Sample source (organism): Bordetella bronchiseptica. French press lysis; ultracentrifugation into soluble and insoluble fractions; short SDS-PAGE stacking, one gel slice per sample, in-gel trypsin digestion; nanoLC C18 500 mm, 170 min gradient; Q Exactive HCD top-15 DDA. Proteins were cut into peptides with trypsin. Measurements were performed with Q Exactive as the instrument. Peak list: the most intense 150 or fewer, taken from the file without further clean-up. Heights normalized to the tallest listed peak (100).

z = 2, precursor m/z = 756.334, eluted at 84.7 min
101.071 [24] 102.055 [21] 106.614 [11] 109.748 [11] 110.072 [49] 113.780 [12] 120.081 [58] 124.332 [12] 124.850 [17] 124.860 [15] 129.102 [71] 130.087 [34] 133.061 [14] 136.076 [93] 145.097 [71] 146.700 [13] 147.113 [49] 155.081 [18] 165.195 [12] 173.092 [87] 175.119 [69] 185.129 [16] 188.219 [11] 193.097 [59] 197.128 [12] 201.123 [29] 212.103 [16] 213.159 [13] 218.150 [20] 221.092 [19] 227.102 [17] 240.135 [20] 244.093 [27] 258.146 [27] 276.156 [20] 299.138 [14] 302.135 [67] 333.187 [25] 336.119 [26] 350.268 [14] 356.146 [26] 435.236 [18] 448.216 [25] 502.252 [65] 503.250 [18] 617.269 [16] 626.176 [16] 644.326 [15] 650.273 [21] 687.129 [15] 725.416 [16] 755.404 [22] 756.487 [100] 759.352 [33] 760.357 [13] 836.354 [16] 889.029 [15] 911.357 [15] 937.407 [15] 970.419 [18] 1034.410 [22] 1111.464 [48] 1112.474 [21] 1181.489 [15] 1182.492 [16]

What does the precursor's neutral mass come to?
Take the m/z, subtract 1.00728, multiply what remains by 2, and you get 1510.653 Da.

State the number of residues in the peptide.
14 residues.

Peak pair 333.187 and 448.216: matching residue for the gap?
The gap comes to 115.029. The residue that fits is aspartate (D), residue mass 115.027.

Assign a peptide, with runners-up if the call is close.
TAEVSSTWSDDSAR - 99%

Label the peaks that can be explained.
102.06: E immonium; 145.10: a2; 155.08: b2-H2O; 173.09: b2; 175.12: y1; 302.14: b3; 333.19: y3; 448.22: y4; 650.27: y6; 836.35: y7; 937.41: y8; 1111.46: y10; 1112.47: y10 isotope

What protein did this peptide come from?
Translation initiation factor IF-2 (infB, Q7WHG2), residues 355 to 368.

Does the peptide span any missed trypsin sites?
None present.